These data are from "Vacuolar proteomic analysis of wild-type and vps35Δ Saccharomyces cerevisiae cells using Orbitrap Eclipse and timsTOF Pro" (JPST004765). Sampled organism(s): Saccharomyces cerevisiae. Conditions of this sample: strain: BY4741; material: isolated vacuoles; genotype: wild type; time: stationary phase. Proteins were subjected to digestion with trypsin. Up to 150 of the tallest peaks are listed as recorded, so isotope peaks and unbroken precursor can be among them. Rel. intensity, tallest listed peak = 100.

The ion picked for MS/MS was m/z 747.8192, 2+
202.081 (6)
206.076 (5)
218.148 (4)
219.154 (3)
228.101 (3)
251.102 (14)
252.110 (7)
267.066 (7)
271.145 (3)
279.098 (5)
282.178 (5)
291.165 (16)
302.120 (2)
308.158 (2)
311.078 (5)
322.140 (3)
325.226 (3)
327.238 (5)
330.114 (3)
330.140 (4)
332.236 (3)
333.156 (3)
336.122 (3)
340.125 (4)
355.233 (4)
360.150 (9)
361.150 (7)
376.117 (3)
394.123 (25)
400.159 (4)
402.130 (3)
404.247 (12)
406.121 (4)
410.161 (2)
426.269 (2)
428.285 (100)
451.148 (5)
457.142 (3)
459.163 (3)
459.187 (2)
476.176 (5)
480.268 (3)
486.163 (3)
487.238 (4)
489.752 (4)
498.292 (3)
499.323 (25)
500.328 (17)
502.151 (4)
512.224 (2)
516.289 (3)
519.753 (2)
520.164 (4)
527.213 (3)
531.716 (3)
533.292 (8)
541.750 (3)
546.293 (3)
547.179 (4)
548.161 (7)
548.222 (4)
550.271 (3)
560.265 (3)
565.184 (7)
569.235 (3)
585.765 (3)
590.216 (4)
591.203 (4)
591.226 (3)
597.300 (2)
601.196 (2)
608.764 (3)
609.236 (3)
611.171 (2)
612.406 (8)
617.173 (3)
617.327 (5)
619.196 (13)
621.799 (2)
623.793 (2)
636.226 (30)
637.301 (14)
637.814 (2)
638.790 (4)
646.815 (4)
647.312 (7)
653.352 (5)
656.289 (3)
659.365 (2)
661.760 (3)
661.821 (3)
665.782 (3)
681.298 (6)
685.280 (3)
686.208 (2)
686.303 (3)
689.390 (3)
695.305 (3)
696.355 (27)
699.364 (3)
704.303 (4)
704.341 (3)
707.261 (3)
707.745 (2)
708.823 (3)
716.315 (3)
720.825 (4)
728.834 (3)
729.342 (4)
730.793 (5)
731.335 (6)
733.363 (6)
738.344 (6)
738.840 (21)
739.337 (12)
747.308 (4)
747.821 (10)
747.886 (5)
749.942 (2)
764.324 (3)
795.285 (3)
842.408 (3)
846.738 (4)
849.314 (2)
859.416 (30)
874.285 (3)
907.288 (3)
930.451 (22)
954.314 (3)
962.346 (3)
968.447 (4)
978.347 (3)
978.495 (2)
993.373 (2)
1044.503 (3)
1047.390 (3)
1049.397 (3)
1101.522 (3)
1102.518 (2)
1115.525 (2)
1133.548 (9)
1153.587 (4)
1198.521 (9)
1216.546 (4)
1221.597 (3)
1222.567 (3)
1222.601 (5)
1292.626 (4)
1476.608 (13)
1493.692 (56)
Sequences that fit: {"DYDGNAYYEISGK": 0.99}
Modifications: none
Error: -4.8 ppm
Intensity explained: 28%
Backbone bonds with an ion: 9 of 12
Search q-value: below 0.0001
Observed mass: 1493.624 Da
Stretches of unproven order: D1-Y2, S11-K13
Fragment assignments:
- b(6)+, 636.226
- y(7)+, 859.416
- y(6)+, 696.355
- b(3)+, 394.123
- y(8)+, 930.451
- y(3)+, 291.165
- a(2)+, 251.102
- b(6)-NH3+, 619.196
- y(4)+, 404.247
- precursor++, 747.821
- y(11)-H2O+, 1198.521
- y(5)+, 533.292
- b(5)-NH3+, 548.161
- b(5)+, 565.184
- y(12)-H2O++, 681.298
- b(2)+, 279.098
- b(4)+, 451.148
- y(11)+, 1216.546
- b(5)-H2O+, 547.179
- y(9)+, 1044.503
- y(10)+, 1101.522
- b(3)-H2O+, 376.117
- b(8)+, 962.346
- internal AYYE, 527.213
- y(10)+ iso1, 1102.518